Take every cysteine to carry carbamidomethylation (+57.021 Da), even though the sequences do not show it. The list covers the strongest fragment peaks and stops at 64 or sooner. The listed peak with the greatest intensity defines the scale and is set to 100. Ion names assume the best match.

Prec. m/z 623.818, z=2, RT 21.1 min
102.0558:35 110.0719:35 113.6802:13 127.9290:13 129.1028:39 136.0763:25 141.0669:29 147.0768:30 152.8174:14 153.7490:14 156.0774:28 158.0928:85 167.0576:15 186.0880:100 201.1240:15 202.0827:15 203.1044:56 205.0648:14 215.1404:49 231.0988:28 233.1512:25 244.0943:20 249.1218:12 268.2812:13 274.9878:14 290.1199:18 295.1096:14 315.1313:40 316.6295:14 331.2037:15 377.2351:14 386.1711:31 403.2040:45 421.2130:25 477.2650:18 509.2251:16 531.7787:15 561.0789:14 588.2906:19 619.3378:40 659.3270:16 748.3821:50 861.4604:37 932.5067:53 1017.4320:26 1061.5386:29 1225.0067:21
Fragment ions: [(102.0558, "E immonium"), (129.1028, "y1-H2O+"), (158.0928, "a2+"), (186.0880, "b2+"), (315.1313, "b3+"), (386.1711, "b4+"), (477.2650, "y4+"), (619.3378, "y6+"), (748.3821, "y7+"), (861.4604, "y8+"), (932.5067, "y9+"), (1061.5386, "y10+")]
Best match: NAEALEAASKDK
Posterior probability: 99%
Other candidates: none
Calculated mass: 1245.6201 Da | Cleavages seen: 6 of 11 | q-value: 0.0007 | Observed mass: 1245.621 Da | Specificity: one end was not made by the enzyme

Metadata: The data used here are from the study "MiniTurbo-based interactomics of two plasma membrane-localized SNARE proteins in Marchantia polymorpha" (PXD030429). The biological source of the sample is Marchantia polymorpha. Digest: trypsin. MS/MS on Q Exactive, fragmentation by HCD.